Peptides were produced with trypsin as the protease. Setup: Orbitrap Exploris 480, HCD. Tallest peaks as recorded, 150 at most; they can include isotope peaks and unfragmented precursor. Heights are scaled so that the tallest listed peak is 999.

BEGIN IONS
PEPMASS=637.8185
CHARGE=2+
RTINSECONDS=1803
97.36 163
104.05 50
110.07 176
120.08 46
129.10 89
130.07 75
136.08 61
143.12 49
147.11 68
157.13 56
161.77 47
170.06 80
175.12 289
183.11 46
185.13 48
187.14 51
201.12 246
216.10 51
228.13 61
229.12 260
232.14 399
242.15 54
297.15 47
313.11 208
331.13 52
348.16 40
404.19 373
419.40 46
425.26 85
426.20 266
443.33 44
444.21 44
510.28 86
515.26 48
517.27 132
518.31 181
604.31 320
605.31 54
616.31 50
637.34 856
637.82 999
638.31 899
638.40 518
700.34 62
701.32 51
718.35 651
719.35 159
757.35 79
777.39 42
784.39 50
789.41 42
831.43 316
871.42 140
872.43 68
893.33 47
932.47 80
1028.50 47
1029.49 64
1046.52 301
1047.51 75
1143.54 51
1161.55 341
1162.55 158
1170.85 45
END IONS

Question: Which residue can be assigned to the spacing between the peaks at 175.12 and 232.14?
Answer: Gap of 57.02 observed, consistent with residue mass 57.02 for glycine (G).

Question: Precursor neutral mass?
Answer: First m/z − 1.00728, then × 2: 1273.622 Da.

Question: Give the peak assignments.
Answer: 175.12: y1, 232.14: y2, 404.19: y4, 517.27: y5, 604.31: y6, 718.35: y7, 831.43: y8, 932.47: y9, 1046.52: y11, 1161.55: y12, 229.12: b2, 444.21: b5, 700.34: y7-H2O, 701.32: y7-NH3, 1028.50: y11-H2O, 1029.49: y11-NH3, 1143.54: y12-H2O, 426.20: b5-H2O, 201.12: a2, 637.82: prec^2, 216.10: internal GGT, 228.13: internal IN, 331.13: internal DGGT, 605.31: y6 isotope, 719.35: y7 isotope, 1162.55: y12 isotope

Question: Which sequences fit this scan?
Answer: IDGGTINSIGDGR (prob. 0.99)